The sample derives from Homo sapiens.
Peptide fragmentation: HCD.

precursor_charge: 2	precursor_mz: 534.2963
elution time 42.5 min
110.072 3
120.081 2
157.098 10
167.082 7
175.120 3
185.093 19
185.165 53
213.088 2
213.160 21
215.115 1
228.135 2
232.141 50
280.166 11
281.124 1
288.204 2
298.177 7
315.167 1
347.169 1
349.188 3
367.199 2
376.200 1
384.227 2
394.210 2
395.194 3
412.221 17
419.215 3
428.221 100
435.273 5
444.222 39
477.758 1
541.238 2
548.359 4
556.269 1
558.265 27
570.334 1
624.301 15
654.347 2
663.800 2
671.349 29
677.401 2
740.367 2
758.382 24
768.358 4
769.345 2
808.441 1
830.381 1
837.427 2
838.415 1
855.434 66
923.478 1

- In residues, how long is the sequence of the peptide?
  10 amino acid residues.

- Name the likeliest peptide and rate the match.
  {"IVPSLNPDGR": "99%"}

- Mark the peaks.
  157.098 PS-CO internal, 167.082 PS-H2O internal, 175.120 y1, 185.093 PS internal, 185.165 a2, 213.088 PD internal, 213.160 b2, 215.115 y2-NH3, 228.135 LN internal, 232.141 y2, 280.166 PSL-H2O internal, 298.177 PSL internal, 315.167 SLN internal, 347.169 y3, 412.221 PSLN internal, 419.215 y8-H2O++, 428.221 y8++, 444.222 y4, 477.758 y9++, 541.238 y5-NH3, 558.265 y5, 624.301 PSLNPD internal, 671.349 y6, 740.367 y7-H2O, 758.382 y7, 837.427 y8-H2O, 838.415 y8-NH3, 855.434 y8

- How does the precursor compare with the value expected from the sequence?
  Expected m/z 534.2958; deviation +0.9 ppm.

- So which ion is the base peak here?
  m/z 428.221: y8++, the last 8 residues (PSLNPDGR), charge 2+.

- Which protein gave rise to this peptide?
  Carboxypeptidase D (CPD, O75976), residues 1032 to 1041.

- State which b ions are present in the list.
  b2.